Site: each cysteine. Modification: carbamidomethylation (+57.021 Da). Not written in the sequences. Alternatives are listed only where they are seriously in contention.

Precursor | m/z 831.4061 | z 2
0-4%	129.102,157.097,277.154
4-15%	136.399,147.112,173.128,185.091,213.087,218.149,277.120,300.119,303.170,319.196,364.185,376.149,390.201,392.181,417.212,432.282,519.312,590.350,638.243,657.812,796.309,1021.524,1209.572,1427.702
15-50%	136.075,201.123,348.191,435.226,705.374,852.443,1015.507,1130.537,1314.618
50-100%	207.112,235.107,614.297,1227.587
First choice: AYLSPDYFDASLTAK, probability 99%
Calculated monoisotopic mass: 1660.7985 Da | Share of listed intensity explained: 94% | Measured neutral mass: 1660.798 Da
Ion assignments:
  129.102 y1-18
  136.075 imm. Y
  147.112 y1
  157.097 int(SP-28)
  185.091 int(SP)
  201.123 y2-17
  207.112 a2
  213.087 int(PD)
  218.149 y2
  235.107 b2
  277.154 int(YL)
  300.119 int(SPD)
  319.196 y3
  348.191 b3
  364.185 int(YLS)
  376.149 int(PDY)
  417.212 b4-18
  432.282 y4
  435.226 b4
  519.312 y5
  590.350 y6
  614.297 y11^2+
  638.243 int(PDYFD)
  657.812 y12^2+
  705.374 y7
  852.443 y8
  1015.507 y9
  1130.537 y10
  1209.572 y11-18
  1227.587 y11
  1314.618 y12
  1427.702 y13

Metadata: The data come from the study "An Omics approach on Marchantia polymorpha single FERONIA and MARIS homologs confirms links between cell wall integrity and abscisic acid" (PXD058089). Source organism: Marchantia polymorpha. Proteins were subjected to digestion with trypsin. Mass spectrometer: Q Exactive Plus. Fragmentation method: HCD.